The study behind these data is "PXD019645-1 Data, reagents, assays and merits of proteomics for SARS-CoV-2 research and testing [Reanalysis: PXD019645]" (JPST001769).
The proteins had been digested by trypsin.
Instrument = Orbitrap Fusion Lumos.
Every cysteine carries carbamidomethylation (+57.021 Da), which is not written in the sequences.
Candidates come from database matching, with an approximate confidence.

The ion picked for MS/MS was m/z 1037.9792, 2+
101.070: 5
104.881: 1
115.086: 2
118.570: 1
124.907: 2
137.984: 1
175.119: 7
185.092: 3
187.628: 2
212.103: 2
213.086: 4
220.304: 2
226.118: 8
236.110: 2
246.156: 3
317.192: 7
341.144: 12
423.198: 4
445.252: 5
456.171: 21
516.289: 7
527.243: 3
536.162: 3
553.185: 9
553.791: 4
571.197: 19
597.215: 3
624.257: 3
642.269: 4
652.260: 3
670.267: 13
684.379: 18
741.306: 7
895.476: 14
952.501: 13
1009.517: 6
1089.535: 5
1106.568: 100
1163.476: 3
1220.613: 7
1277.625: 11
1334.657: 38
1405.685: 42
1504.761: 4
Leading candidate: DPQDDVAGGNPGGPNPAAQAAR
Match probability: 0.99
Other candidates: none in contention
Calculated monoisotopic mass: 2073.9464 Da
Explained intensity: 94%
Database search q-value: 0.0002
Stretches of unproven order: D1-P2, P14-N15, P16-A17
Identified fragments: {"175.12": "y1", "246.16": "y2", "317.19": "y3", "445.25": "y4", "516.29": "y5", "684.38": "y7", "895.48": "y9", "952.50": "y10", "1009.52": "y11", "1106.57": "y12", "553.79": "y12++", "1220.61": "y13", "1277.63": "y14", "1334.66": "y15", "1405.69": "y16", "1504.76": "y17", "213.09": "b2", "341.14": "b3", "456.17": "b4", "571.20": "b5", "670.27": "b6", "741.31": "b7", "1089.54": "y12-NH3", "553.19": "b5-H2O", "652.26": "b6-H2O", "185.09": "a2", "642.27": "a6", "212.10": "int NP", "226.12": "int PQ", "423.20": "int PGGPN", "101.07": "Q immonium"}